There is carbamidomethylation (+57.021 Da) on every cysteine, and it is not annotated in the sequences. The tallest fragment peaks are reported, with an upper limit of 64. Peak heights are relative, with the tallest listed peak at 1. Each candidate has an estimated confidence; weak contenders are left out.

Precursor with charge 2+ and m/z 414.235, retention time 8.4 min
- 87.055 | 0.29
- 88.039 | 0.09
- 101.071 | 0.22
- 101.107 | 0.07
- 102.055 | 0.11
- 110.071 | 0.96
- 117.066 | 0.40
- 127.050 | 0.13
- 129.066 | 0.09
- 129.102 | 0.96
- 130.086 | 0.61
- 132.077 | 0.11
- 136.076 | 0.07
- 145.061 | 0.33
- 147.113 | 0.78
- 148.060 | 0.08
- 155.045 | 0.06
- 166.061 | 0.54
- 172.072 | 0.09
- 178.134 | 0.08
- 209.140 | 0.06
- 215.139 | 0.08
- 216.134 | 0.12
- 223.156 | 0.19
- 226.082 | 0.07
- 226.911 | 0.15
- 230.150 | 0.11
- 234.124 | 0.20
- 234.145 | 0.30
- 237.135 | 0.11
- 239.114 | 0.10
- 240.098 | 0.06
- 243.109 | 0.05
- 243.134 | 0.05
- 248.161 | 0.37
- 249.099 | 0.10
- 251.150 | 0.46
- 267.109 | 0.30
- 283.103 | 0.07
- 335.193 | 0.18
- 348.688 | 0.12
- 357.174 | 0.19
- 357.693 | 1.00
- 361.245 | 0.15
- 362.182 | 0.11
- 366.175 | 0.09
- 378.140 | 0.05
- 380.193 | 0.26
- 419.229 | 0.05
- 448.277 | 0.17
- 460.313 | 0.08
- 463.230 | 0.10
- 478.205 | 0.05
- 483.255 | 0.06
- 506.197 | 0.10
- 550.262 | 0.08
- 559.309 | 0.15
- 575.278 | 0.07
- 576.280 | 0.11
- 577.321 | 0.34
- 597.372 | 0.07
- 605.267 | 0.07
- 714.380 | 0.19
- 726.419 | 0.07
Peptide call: IHELTSK - 0.95; else LHESITK - 0.05
Modifications: none
Explained intensity: 60%
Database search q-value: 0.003
Protein: Non-muscle myosin II heavy chain (Q8SWQ7)
Protein positions: 1009-1015
Order not fixed by the main ion series: none
Annotated peaks for the first candidate:
y1	147.113
y2	234.145
y3	335.193
y4	448.277
y5	577.321
y6	714.380
y6++	357.693
b2	251.150
b3	380.193
y1-H2O	129.102
y1-NH3	130.086
y2-H2O	216.134
y5-H2O	559.309
y6-H2O++	348.688
b3-H2O	362.182
a2	223.156
internal LT	215.139
internal HE-CO	239.114
internal EL	243.134
internal HE-H2O	249.099
internal HE	267.109
Imm-K	101.107
Imm-E	102.055
Imm-H	110.071

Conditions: The sample derives from Doryteuthis pealeii. Proteins were digested with trypsin. MS/MS on Orbitrap Exploris 480, fragmentation by HCD.